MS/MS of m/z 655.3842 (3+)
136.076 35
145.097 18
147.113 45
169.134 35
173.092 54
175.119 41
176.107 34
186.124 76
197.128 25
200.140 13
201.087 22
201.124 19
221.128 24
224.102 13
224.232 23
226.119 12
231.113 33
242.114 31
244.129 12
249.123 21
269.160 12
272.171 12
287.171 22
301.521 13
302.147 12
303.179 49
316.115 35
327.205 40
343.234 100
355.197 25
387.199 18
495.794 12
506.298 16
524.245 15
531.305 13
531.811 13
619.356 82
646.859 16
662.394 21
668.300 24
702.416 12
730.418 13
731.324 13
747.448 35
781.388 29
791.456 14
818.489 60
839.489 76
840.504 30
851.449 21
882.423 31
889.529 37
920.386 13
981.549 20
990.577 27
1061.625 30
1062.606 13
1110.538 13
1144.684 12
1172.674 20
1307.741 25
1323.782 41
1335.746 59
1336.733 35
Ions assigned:
147.11: y1 +K
343.23: y3 +PV
506.30: y4 +Y
702.42: y6 +PV
1323.78: y12
662.39: y12(2+)
747.45: y14(2+) +GL
839.49: y16(2+) +PS
287.17: b3 +TGK
269.16: b3-H2O
224.10: int. PSG-H2O
242.11: int. PSG
355.20: int. PSGL
136.08: imm(Y)
Proposed sequence: TGKPSGLPATRPVPVYPVK
How sure: high
Modifications: none
Molecular formula: C91H150N24O24
Calculated mass: 1963.1255 Da
Bond coverage: 7 of 18
Species: Streptomyces peucetius
Residues whose order the peaks leave open: T1-K3, P4-S5, G6-L7, P8-V13, P14-V15, P17-V18

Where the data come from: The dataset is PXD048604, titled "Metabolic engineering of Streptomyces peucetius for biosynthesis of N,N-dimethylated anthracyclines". The sample comes from Streptomyces peucetius subsp. caesius. Enzyme used for proteolysis: trypsin. Spectra were acquired by HCD fragmentation; the instrument was Q Exactive HF.